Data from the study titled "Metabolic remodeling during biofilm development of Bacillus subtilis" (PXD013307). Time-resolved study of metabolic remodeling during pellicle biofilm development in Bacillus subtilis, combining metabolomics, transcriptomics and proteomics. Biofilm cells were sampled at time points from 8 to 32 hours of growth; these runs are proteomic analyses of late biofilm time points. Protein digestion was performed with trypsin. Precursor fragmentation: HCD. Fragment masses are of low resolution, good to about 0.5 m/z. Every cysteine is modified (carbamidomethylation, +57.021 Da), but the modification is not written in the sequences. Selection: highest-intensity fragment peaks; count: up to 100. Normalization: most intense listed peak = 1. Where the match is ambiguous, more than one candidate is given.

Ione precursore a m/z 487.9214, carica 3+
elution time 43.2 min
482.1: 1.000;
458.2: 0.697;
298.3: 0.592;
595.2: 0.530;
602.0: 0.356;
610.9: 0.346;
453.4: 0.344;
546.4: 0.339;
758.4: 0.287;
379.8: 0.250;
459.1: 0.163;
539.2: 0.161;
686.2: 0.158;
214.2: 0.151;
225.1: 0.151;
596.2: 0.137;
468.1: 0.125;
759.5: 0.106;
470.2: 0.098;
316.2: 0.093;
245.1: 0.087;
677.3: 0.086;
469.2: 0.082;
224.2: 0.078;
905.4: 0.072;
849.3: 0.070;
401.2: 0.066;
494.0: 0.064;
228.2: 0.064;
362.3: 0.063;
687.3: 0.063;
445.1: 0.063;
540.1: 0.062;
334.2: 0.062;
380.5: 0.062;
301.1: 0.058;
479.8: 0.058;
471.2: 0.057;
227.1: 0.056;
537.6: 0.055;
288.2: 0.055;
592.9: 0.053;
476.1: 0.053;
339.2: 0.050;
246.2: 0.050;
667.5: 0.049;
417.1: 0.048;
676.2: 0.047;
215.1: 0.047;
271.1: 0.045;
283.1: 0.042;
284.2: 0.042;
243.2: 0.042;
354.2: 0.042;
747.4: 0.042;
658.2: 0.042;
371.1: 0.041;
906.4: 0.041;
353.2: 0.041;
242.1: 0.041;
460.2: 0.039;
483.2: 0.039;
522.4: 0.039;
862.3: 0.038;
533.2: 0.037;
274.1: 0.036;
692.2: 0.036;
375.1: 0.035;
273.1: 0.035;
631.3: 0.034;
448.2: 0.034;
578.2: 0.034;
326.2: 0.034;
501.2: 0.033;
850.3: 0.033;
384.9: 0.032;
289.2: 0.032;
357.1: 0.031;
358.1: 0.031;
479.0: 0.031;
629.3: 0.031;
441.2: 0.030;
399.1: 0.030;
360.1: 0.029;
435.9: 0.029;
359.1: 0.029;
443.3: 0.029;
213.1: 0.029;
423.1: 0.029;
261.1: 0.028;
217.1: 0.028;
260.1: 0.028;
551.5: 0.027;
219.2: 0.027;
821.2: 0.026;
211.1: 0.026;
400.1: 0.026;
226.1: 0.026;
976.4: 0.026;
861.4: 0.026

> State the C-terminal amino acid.
Arginine (R).

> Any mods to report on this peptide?
No modifications to list.

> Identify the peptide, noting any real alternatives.
QLEDAFYHGLLR, 0.99

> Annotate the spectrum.
ion	m/z
prec-H2O+++	482.1
y4	458.2
y5++	298.3
y5	595.2
y10++	610.9
y7++	453.4
y9++	546.4
y6	758.4
y6++	379.8
y4 isotope	459.1
b5-H2O	539.2
b6-H2O	686.2
a2	214.2
b2-NH3	225.1
y5 isotope	596.2
b4-H2O	468.1
y6 isotope	759.5
y7	905.4
y3	401.2
b6-H2O isotope	687.3
b5-H2O isotope	540.1
y2	288.2
b3	371.1
y7 isotope	906.4
b2	242.1
y8	976.4

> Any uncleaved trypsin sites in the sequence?
No site was missed.

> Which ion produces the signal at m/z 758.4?
The peak at m/z 758.4 is assigned to y6, which represents the last 6 residues (YHGLLR), charge 1+.

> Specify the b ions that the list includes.
b2 and b3.

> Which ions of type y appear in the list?
y2, y3, y4, y5, y6, y7, y8, y9 and y10.